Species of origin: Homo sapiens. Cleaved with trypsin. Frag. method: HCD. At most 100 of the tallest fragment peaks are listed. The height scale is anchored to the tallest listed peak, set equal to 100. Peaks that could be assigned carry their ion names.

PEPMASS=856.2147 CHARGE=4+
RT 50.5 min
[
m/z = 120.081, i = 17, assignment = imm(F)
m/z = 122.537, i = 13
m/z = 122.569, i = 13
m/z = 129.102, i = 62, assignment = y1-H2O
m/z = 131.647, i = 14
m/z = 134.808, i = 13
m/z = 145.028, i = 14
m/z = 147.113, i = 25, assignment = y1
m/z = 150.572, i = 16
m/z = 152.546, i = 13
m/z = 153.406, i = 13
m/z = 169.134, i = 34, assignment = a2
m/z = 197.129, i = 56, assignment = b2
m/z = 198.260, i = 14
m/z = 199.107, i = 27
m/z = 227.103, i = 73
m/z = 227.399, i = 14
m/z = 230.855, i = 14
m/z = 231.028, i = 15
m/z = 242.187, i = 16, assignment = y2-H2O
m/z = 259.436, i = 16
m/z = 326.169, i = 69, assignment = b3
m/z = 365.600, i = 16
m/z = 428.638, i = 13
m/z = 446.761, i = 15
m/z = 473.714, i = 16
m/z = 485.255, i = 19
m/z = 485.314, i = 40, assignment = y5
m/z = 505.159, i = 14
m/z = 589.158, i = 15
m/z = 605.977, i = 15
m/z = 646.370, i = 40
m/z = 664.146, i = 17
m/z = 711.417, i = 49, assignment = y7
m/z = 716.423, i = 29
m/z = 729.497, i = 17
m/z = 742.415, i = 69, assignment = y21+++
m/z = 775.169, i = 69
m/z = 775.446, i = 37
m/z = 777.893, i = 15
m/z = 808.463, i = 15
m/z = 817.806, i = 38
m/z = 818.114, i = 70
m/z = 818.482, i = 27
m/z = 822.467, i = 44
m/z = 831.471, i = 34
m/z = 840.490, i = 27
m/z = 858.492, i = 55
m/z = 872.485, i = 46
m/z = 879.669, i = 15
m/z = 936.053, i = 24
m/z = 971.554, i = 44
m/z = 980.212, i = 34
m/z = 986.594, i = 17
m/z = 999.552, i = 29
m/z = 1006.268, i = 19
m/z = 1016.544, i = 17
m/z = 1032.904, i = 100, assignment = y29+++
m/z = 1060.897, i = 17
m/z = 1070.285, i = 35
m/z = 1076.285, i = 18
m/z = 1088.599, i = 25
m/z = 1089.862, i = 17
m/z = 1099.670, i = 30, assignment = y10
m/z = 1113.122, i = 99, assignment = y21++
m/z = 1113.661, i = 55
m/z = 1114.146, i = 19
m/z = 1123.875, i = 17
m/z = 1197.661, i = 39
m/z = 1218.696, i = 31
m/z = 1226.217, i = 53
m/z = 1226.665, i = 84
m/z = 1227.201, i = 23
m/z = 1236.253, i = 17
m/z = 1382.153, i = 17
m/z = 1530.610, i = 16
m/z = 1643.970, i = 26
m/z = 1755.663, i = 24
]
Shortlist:
* VPEPGYTKVPEPGSIKVPDQGFIKFPEPGAIK | 0.60
Precursor neutral mass: 3420.830 Da